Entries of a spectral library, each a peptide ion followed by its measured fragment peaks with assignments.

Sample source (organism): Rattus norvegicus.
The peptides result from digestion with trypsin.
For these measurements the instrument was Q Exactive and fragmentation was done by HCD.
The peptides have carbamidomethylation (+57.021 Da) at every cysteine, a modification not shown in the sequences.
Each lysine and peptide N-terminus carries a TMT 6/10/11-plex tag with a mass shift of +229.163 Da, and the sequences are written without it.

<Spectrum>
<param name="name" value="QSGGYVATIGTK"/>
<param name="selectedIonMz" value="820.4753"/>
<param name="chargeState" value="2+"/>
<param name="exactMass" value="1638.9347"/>
<MZ>230.170 722.365 534.344 358.228 892.471 376.275 178.226 993.521 694.371 748.475 330.233 1485.824 647.428 559.303 477.324 445.260 1282.712 1482.820 918.582 793.438 1484.820 1481.818 1106.608 975.507 1088.597 502.281 417.265 949.500 811.463 247.196 173.150 1163.623 1195.679 1264.669 1410.773 965.526 188.159 178.236 176.160 798.461 1467.809 186.153 365.145 801.501 464.214 1464.789 892.378 864.481 1079.783 1081.636 291.731 1331.717 136.076 272.160 175.156 531.306 516.333 506.373 1127.598 175.118 239.954 199.952 331.216 226.831</MZ>
<intensity>999 603 525 431 413 391 373 359 335 263 254 223 214 207 185 179 168 166 161 155 131 129 126 118 113 92 92 91 88 77 75 74 72 66 63 55 53 49 35 34 29 27 26 26 25 23 23 23 22 21 21 21 20 20 20 20 19 19 18 18 18 18 16 15</intensity>
<label>"tag ion" "b5" "y3" "b1" "b7" "y1" "" "b8" "a5" "y5" "a1" "" "y4" "b4" "y2" "b2" "y11" "" "y7" "" "" "" "b9" "b8-H2O" "b9-H2O" "b3" "a2" "" "precursor-H2O++" "" "" "b10" "y10" "b11" "" "a8" "" "" "" "" "" "" "internal SGGY" "y6-H2O" "" "" "" "a7" "" "y8" "" "" "imm(Y)" "internal VAT" "" "a4" "y3-H2O" "" "" "" "" "" "" ""</label>
</Spectrum>
Certainty: 99%